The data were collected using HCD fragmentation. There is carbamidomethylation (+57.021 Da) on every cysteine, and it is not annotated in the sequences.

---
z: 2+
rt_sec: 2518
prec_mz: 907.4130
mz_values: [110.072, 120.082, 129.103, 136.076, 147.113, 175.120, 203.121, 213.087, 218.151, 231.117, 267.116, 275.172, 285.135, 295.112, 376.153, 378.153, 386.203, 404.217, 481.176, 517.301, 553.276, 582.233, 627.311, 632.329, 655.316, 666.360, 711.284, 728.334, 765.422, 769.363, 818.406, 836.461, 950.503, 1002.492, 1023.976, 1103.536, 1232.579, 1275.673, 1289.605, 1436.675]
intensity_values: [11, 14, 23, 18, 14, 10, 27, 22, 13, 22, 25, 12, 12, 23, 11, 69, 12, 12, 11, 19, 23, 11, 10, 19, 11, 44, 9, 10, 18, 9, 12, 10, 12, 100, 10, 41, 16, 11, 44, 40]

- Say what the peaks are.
  y1 (147.113) | y2 (275.172) | y3 (404.217) | y4 (517.301) | y5 (632.329) | y6 (818.406) | y8 (1002.492) | y9 (1103.536) | y10 (1232.579) | y11 (1289.605) | y12 (1436.675) | b2 (231.117) | b3 (378.153) | b6 (711.284) | y1-H2O (129.103) | y3-H2O (386.203) | a2 (203.121) | int M[Oxidation]F-CO (267.116) | int M[Oxidation]F (295.112) | int M[Oxidation]FGE (481.176) | immonium F (120.082)

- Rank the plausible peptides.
  MVM[Oxidation]FGETPSWDLEQK (98%)